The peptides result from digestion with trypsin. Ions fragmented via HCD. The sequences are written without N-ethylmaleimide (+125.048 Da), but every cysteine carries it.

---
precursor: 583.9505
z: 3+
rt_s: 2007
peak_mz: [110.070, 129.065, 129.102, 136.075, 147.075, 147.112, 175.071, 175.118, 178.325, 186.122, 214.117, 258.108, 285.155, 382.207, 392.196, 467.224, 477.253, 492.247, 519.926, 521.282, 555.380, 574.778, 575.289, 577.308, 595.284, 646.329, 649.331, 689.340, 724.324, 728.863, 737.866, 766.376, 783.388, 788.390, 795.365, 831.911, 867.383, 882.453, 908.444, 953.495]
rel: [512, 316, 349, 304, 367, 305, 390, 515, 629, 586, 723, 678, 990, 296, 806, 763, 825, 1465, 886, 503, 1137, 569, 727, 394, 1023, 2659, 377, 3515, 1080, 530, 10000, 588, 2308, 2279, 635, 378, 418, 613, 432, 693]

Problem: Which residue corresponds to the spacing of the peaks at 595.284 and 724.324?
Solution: Spacing 129.040 -> glutamate (E), residue mass 129.043.

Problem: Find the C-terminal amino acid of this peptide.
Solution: Arginine [R].

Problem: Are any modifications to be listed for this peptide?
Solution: None to report.

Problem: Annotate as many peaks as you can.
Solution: {"y1": 175.118, "y3": 467.224, "y4": 595.284, "y5": 724.324, "y6": 795.365, "y7": 908.444, "y11^2+": 689.340, "y12^2+": 737.866, "y12^3+": 492.247, "y13^2+": 788.390, "y14^2+": 831.911, "b2": 175.071, "y12-H2O^2+": 728.863, "b3-H2O": 258.108, "a2": 147.075, "Y immonium": 136.075}

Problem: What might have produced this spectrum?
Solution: {"SSTPPRTDLAEQYER": "99%"}